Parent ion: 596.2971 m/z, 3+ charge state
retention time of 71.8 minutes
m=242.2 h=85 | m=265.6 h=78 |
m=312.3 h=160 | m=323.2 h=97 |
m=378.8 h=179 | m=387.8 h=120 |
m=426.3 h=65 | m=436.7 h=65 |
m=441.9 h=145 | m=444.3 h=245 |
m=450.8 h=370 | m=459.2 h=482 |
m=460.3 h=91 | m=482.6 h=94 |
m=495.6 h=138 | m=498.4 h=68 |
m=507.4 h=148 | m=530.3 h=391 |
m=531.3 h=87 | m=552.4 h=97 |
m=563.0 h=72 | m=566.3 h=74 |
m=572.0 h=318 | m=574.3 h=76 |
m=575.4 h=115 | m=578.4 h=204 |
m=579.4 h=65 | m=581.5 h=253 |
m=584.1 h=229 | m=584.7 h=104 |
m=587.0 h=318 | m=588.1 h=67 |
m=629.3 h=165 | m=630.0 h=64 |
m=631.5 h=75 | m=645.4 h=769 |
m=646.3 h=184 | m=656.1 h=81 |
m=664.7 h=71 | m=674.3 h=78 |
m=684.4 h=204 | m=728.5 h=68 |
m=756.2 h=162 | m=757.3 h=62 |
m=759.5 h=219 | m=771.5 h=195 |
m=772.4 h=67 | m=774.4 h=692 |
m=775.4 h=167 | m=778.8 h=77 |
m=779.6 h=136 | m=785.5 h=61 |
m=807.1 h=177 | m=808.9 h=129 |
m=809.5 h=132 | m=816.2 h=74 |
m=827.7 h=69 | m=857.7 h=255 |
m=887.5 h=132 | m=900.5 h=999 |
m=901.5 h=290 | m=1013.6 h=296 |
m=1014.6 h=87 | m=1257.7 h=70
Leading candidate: [+57.0215]-IVREESELEDAFHR
Reliability: 0.85
Competing matches: none of these 0.15
Mods: carbamidomethylation on the N-terminus | Elemental formula: C76H119N23O27 | Mass error: +2.7 ppm | Explained intensity: 70% | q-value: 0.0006 | Organism: Staphylococcus aureus
Ions assigned: 900.5 [b7]; 645.4 [y5]; 774.4 [y6]; 459.2 [y3]; 530.3 [y4]; 450.8 [b7++]; 572.0 [b9++]; 1013.6 [b8]; 901.5 [b7 isotope]; 444.3 [y7++]; 759.5 [y12++]; 684.4 [b5]; 771.5 [b6]; 646.3 [y5 isotope]; 807.1 [b13++]; 775.4 [y6 isotope]; 629.3 [b10++]; 312.3 [y2]; 507.4 [b8++]; 441.9 [b7-H2O++]; 887.5 [y7]; 808.9 [y13++]; 387.8 [y6++]; 323.2 [y5++]; 552.4 [y9++]; 460.3 [y3 isotope]; 1014.6 [b8 isotope]; 531.3 [y4 isotope]; 242.2 [a2]; 265.6 [y4++]; 563.0 [b9-H2O++]; 1257.7 [b10]; 498.4 [b8-H2O++]; 772.4 [b6 isotope]; 426.3 [b3]

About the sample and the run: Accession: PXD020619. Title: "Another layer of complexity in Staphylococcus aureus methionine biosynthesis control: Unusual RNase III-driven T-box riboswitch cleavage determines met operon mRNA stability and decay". Sample origin: Staphylococcus aureus subsp. aureus str. Newman. Glass-bead lysis, TCEP reduction, iodoacetamide alkylation, tryptic in-solution digest, C18 ZipTip desalting; nanoLC (20 cm C18, 180 min acetonitrile gradient) on Orbitrap Elite/Velos Pro, full scan at 60,000 resolution, top-20 CID MS/MS in ion trap. Recorded for this sample: strain: Newman; material: cells; medium: chemically defined medium without methionine; treatment: methionine addition after methionine deprivation; dose: 10 mM methionine; time: 240 min after methionine addition; method: Orbitrap Elite, label-free. For digestion, trypsin was used. The data were collected using CID fragmentation. Fragment m/z values are accurate only to about 0.5.